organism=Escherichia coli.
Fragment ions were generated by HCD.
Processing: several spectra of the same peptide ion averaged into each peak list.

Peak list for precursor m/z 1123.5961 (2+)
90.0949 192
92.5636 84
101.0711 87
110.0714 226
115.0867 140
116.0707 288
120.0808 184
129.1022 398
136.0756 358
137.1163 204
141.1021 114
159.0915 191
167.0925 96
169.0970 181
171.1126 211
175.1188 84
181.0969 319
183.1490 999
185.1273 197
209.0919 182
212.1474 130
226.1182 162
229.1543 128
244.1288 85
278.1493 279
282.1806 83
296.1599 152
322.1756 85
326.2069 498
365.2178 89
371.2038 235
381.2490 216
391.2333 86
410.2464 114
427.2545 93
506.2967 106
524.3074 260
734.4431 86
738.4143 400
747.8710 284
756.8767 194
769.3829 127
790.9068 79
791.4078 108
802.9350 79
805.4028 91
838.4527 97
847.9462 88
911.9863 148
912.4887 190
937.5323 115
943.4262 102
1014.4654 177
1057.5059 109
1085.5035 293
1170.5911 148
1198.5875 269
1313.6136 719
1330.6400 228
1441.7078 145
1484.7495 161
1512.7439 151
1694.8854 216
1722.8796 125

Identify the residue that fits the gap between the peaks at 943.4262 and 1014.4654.
Delta = 71.0392; match: alanine (A) (residue mass 71.0371).

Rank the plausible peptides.
1) VDRPTAECAAALDKAPLPTPLP | very strong

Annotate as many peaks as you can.
y1 (116.0707), y2 (229.1543), y3 (326.2069), y4 (427.2545), y5 (524.3074), y7 (734.4431), b3 (371.2038), b7 (769.3829), b9 (943.4262), b10 (1014.4654), b11 (1085.5035), b12 (1198.5875), b13 (1313.6136), b14 (1441.7078), b15 (1512.7439), b15^2+ (756.8767), b16^2+ (805.4028), b17 (1722.8796), y5-18 (506.2967), b15-18^2+ (747.8710), a11 (1057.5059), a12 (1170.5911), a15 (1484.7495), a17 (1694.8854), PTP-18 internal (278.1493), APL internal (282.1806), PTP internal (296.1599)

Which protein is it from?
Uncharacterized lipoprotein YedD (yedD, P31063), residues 116 to 137.

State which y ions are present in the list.
y1, y2, y3, y4, y5 and y7.

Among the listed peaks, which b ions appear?
b3, b7, b9, b10, b11, b12, b13, b14, b15, b16 and b17.

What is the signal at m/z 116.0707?
It is y1 at m/z 116.0707: the last residue (P), charge 1+.